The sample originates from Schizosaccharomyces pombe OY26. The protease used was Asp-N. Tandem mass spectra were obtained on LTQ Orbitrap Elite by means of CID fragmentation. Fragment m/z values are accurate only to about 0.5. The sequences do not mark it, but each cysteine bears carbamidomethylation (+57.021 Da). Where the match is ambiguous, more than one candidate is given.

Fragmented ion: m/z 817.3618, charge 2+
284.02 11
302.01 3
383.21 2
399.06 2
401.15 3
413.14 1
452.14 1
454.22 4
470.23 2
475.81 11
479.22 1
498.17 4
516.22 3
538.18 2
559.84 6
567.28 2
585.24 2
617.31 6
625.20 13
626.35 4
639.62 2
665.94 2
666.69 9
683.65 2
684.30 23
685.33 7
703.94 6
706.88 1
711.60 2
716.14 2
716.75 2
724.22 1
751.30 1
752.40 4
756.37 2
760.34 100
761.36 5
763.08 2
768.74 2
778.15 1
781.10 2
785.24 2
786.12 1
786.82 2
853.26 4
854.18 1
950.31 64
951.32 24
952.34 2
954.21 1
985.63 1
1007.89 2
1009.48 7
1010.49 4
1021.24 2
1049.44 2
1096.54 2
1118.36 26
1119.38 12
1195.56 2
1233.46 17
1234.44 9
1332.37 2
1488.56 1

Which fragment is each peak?
284.02 b3-H2O
302.01 b3
401.15 b4
413.14 y3
475.81 y8^2+
498.17 b5-H2O
516.22 b5
559.84 y10^2+
617.31 y11^2+
625.20 y5
626.35 y5 13C
666.69 y12^2+
684.30 b7
685.33 b7 13C
716.75 y13^2+
760.34 y14^2+
853.26 y7
854.18 y7 13C
950.31 y8
951.32 y8 13C
1009.48 b10
1010.49 b10 13C
1118.36 y10
1119.38 y10 13C
1233.46 y11
1234.44 y11 13C

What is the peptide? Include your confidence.
DSVVDPAPPMPDHEQ - near certain, 99%

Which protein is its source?
Deoxyhypusine hydroxylase (lia1, Q9P6K9), residues 158 to 172.

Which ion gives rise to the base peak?
m/z: 760.34 | Ion: y14^2+ | Description: the last 14 residues (SVVDPAPPMPDHEQ), charge 2+

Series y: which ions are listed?
y3, y5, y7, y8, y10, y11, y12, y13 and y14.

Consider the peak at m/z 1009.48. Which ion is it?
It is b10 at m/z 1009.48: the first 10 residues (DSVVDPAPPM), charge 1+.